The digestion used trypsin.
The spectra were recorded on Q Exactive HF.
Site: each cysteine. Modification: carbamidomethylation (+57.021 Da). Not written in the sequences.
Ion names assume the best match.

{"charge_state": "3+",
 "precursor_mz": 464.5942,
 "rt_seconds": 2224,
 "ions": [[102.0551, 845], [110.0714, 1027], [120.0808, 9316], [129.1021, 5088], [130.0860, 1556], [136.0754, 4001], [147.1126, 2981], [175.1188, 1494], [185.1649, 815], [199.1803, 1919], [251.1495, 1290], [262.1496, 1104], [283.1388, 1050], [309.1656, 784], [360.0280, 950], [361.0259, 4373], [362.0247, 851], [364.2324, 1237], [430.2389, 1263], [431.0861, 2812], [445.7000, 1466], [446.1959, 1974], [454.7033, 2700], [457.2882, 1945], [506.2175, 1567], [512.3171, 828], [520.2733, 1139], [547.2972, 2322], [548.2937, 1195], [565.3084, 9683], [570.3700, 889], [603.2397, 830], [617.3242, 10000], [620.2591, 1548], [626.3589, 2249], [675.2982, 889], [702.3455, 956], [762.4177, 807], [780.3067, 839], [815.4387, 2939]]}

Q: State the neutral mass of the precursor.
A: The expression (m/z − 1.00728) × 3 evaluates to 1390.761 Da.

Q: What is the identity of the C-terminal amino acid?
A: Lysine, symbol K.

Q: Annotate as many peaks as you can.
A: {"147.1126": "y1", "520.2733": "y5", "617.3242": "y6", "309.1656": "y6++", "251.1495": "b2", "364.2324": "b3", "565.3084": "b5", "129.1021": "y1-H2O", "130.0860": "y1-NH3", "547.2972": "b5-H2O", "283.1388": "int PAN", "110.0714": "imm H"}

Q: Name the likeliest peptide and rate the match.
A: LHLSNPLPANSTK
Confidence: 0.99
Next best: none

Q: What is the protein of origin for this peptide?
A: Scavenger receptor class B member 1 (A0A7M7G348), residues 490 to 502 (not unique: other genes encoding it, 1).

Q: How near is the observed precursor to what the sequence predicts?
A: The theoretical m/z is 464.5929, which gives an error of +2.8 ppm.

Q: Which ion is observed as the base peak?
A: m/z 617.3242: y6, the last 6 residues (PANSTK), charge 1+.

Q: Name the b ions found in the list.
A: b2, b3 and b5.